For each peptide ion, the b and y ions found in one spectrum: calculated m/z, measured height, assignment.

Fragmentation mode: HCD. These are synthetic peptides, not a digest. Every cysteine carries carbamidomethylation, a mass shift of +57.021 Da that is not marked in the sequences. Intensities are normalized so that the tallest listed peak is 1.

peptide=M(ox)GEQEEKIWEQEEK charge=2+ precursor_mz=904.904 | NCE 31
[
147.113/0.267 y1
205.064/0.381 b2
276.155/0.448 y2
334.107/0.461 b3
405.198/0.249 y3
462.165/0.168 b4
533.257/0.419 y4
591.208/0.209 b5
609.804/0.012 y9++
638.779/0.034 b10++
662.299/0.427 y5
702.809/0.019 b11++
720.250/0.168 b6
738.354/0.115 y11++
767.330/0.061 b12++
802.876/0.116 y12++
831.386/0.178 y13++
848.378/1.000 y6
961.463/0.710 y7
1089.557/0.291 y8
1147.509/0.097 b9
1218.600/0.263 y9
1276.551/0.086 b10
1347.643/0.214 y10
1404.610/0.039 b11
1475.701/0.080 y11
1533.653/0.062 b12
1661.765/0.016 y13
1662.695/0.035 b13
]

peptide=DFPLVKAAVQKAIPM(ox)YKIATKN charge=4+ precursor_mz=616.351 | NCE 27
[
133.061/0.214 y1
261.156/0.028 y2
263.103/0.168 b2
433.241/0.041 y4
541.289/0.103 y9++
546.325/0.061 y5
572.308/0.041 b5
588.334/0.183 y16+++
597.831/0.079 y10++
631.033/0.096 y17+++
633.350/0.102 y11++
634.872/0.025 b12++
664.055/0.142 y18+++
697.397/0.080 y12++
701.750/0.115 y19+++
734.101/1.000 y20+++
777.448/0.144 b21+++
810.961/0.048 y14++
881.998/0.051 y16++
1081.571/0.058 y9
]

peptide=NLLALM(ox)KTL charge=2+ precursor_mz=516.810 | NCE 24
[
132.102/0.111 y1
228.134/0.976 b2
233.150/0.096 y2
311.186/0.007 y5++
341.218/0.706 b3
346.704/0.011 y6++
361.245/0.124 y3
400.739/0.047 b7++
403.246/0.177 y7++
412.255/0.231 b4
451.262/0.255 b8++
459.788/0.058 y8++
525.340/0.052 b5
621.364/0.398 y5
672.375/0.046 b6
692.401/0.935 y6
800.470/0.053 b7
805.485/1.000 y7
901.518/0.106 b8
918.569/0.013 y8
]

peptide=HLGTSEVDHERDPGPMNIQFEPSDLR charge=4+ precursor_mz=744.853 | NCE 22
[
175.119/0.053 y1
251.150/0.097 b2
288.203/0.165 y2
294.161/0.124 y5++
432.217/0.068 y7++
496.246/0.093 y8++
496.251/0.093 b5
552.788/0.079 y9++
586.934/0.051 b16+++
587.315/0.417 y5
609.809/0.044 y10++
624.948/0.454 b17+++
662.643/0.444 b18+++
688.813/0.124 b12++
705.329/1.000 b19+++
716.357/0.322 y6
724.362/0.062 b7
737.339/0.058 b13++
754.352/0.305 b20+++
797.366/0.391 b21+++
839.389/0.165 b8
863.426/0.589 y7
879.897/0.083 b16++
897.070/0.097 b24+++
936.918/0.161 b17++
991.484/0.242 y8
993.460/0.175 b18++
]

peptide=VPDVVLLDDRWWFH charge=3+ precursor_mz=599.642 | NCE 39
[
156.077/1.000 y1
197.128/0.044 b2
303.145/0.195 y2
312.155/0.497 b3
411.224/0.129 b4
416.206/0.022 y5++
473.720/0.094 y6++
489.224/0.039 y3
510.292/0.006 b5
531.233/0.019 y7++
587.775/0.043 y8++
644.317/0.119 y9++
675.304/0.017 y4
693.851/0.077 y10++
743.385/0.029 y11++
800.899/0.024 y12++
831.405/0.070 y5
849.425/0.008 y13++
946.432/0.129 y6
1061.459/0.138 y7
1174.543/0.164 y8
1287.627/0.157 y9
1386.695/0.054 y10
1485.764/0.010 y11
1600.791/0.009 y12
]

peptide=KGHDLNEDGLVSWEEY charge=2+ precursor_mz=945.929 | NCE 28
[
182.081/0.462 y1
311.124/0.151 y2
440.166/0.177 y3
540.259/0.341 b10++
589.794/0.139 b11++
626.246/0.134 y4
633.310/0.356 b12++
713.278/0.090 y5
726.349/0.091 b13++
790.871/0.540 b14++
855.392/0.385 b15++
909.406/0.283 b8
966.428/0.142 b9
1079.512/0.631 b10
1178.580/1.000 b11
1265.612/0.483 b12
1451.691/0.124 b13
]

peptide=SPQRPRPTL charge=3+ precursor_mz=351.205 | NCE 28
[
132.102/0.034 y1
185.092/0.018 b2
233.150/0.008 y2
235.130/0.012 b4++
292.182/0.005 y5++
330.202/0.021 y3
361.706/0.016 b6++
370.232/0.041 y6++
410.233/0.007 b7++
434.262/0.526 y7++
460.757/0.071 b8++
469.252/0.005 b4
482.788/1.000 y8++
486.303/0.004 y4
583.356/0.087 y5
]